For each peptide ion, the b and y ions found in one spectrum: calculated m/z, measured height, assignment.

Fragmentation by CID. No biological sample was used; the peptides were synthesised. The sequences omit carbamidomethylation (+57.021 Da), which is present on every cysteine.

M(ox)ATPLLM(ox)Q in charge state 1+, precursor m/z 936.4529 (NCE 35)
mz: 294.112 | rel: 0.020 | label: y2
mz: 407.196 | rel: 0.070 | label: y3
mz: 530.264 | rel: 0.050 | label: b5
mz: 617.333 | rel: 1.000 | label: y5
mz: 643.348 | rel: 0.200 | label: b6
mz: 718.380 | rel: 0.210 | label: y6
mz: 789.417 | rel: 0.020 | label: y7
mz: 790.384 | rel: 0.330 | label: b7

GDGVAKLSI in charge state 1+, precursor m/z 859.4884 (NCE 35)
mz: 329.146 | rel: 0.030 | label: b4
mz: 400.183 | rel: 0.110 | label: b5
mz: 460.313 | rel: 0.100 | label: y4
mz: 528.278 | rel: 0.120 | label: b6
mz: 531.350 | rel: 0.100 | label: y5
mz: 641.362 | rel: 1.000 | label: b7
mz: 687.440 | rel: 0.320 | label: y7
mz: 728.394 | rel: 0.420 | label: b8

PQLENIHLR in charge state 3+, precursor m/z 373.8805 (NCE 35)
mz: 175.119 | rel: 0.106 | label: y1
mz: 213.135 | rel: 0.258 | label: y3^2+
mz: 226.119 | rel: 0.394 | label: b2
mz: 269.677 | rel: 0.167 | label: y4^2+
mz: 288.203 | rel: 0.409 | label: y2
mz: 326.698 | rel: 0.167 | label: y5^2+
mz: 339.203 | rel: 0.076 | label: b3
mz: 391.219 | rel: 0.091 | label: y6^2+
mz: 416.719 | rel: 0.091 | label: b7^2+
mz: 425.262 | rel: 0.773 | label: y3
mz: 447.761 | rel: 1.000 | label: y7^2+
mz: 468.245 | rel: 0.106 | label: b4
mz: 473.261 | rel: 0.030 | label: b8^2+
mz: 511.791 | rel: 0.182 | label: y8^2+
mz: 538.346 | rel: 0.061 | label: y4
mz: 582.288 | rel: 0.242 | label: b5
mz: 652.389 | rel: 0.151 | label: y5
mz: 695.372 | rel: 0.076 | label: b6
mz: 781.432 | rel: 0.061 | label: y6

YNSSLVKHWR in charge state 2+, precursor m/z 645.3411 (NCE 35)
mz: 278.114 | rel: 0.130 | label: b2
mz: 361.198 | rel: 0.280 | label: y2
mz: 365.146 | rel: 0.060 | label: b3
mz: 419.756 | rel: 0.020 | label: y6^2+
mz: 452.178 | rel: 0.020 | label: b4
mz: 463.272 | rel: 0.090 | label: y7^2+
mz: 498.257 | rel: 1.000 | label: y3
mz: 506.788 | rel: 0.430 | label: y8^2+
mz: 563.809 | rel: 0.240 | label: y9^2+
mz: 565.262 | rel: 0.060 | label: b5
mz: 626.352 | rel: 0.640 | label: y4
mz: 664.330 | rel: 0.080 | label: b6
mz: 725.421 | rel: 0.440 | label: y5
mz: 792.425 | rel: 0.060 | label: b7
mz: 838.505 | rel: 0.190 | label: y6
mz: 925.537 | rel: 0.160 | label: y7
mz: 929.484 | rel: 0.030 | label: b8
mz: 1012.569 | rel: 0.250 | label: y8
mz: 1115.563 | rel: 0.080 | label: b9
mz: 1126.612 | rel: 0.010 | label: y9

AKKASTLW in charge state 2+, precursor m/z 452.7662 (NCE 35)
mz: 200.139 | rel: 0.090 | label: b2
mz: 205.097 | rel: 0.490 | label: y1
mz: 318.181 | rel: 0.090 | label: y2
mz: 328.234 | rel: 0.050 | label: b3
mz: 350.721 | rel: 0.100 | label: b7^2+
mz: 399.271 | rel: 0.080 | label: b4
mz: 417.248 | rel: 0.080 | label: y7^2+
mz: 419.229 | rel: 0.010 | label: y3
mz: 486.303 | rel: 0.050 | label: b5
mz: 506.261 | rel: 0.030 | label: y4
mz: 577.298 | rel: 0.030 | label: y5
mz: 587.351 | rel: 0.070 | label: b6
mz: 700.435 | rel: 1.000 | label: b7
mz: 705.393 | rel: 0.340 | label: y6

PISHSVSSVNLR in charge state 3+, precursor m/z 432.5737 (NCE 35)
mz: 175.119 | rel: 0.060 | label: y1
mz: 201.627 | rel: 0.060 | label: y3^2+
mz: 211.144 | rel: 0.045 | label: b2
mz: 218.121 | rel: 0.045 | label: b4^2+
mz: 251.161 | rel: 0.030 | label: y4^2+
mz: 261.637 | rel: 0.209 | label: b5^2+
mz: 288.203 | rel: 0.269 | label: y2
mz: 294.677 | rel: 0.045 | label: y5^2+
mz: 298.176 | rel: 0.015 | label: b3
mz: 311.171 | rel: 0.388 | label: b6^2+
mz: 338.193 | rel: 0.090 | label: y6^2+
mz: 354.687 | rel: 0.179 | label: b7^2+
mz: 387.727 | rel: 0.060 | label: y7^2+
mz: 398.203 | rel: 0.075 | label: b8^2+
mz: 402.246 | rel: 0.388 | label: y3
mz: 435.235 | rel: 0.015 | label: b4
mz: 447.738 | rel: 0.015 | label: b9^2+
mz: 499.773 | rel: 0.030 | label: y9^2+
mz: 501.314 | rel: 0.194 | label: y4
mz: 504.759 | rel: 0.194 | label: b10^2+
mz: 522.267 | rel: 0.134 | label: b5
mz: 543.289 | rel: 0.358 | label: y10^2+
mz: 561.301 | rel: 0.045 | label: b11^2+
mz: 588.346 | rel: 0.284 | label: y5
mz: 599.831 | rel: 0.209 | label: y11^2+
mz: 621.336 | rel: 0.060 | label: b6
mz: 675.378 | rel: 1.000 | label: y6
mz: 708.367 | rel: 0.030 | label: b7
mz: 774.447 | rel: 0.060 | label: y7
mz: 795.400 | rel: 0.030 | label: b8
mz: 861.479 | rel: 0.030 | label: y8